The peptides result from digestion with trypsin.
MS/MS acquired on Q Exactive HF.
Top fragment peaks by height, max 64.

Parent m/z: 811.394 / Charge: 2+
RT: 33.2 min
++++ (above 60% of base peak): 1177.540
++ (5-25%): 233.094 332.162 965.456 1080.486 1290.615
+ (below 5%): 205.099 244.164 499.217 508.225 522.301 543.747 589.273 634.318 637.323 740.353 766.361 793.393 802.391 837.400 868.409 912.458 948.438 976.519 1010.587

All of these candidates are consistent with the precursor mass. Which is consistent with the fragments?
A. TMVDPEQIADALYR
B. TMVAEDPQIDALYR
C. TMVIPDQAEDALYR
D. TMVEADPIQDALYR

Option C, TMVIPDQAEDALYR. Series b and y, matched ions: 5 for A, 5 for B, 11 for C and 5 for D.

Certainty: 99%
Marked peaks: y(10) 1177.540; y(8) 965.456; y(11) 1290.615; y(9) 1080.486; b(2) 233.094; b(3) 332.162; y(4) 522.301; y(8)-NH3 948.438; y(7) 837.400; y(6) 766.361; y(10)++ 589.273; a(2) 205.099; y(5) 637.323; precursor-H2O++ 802.391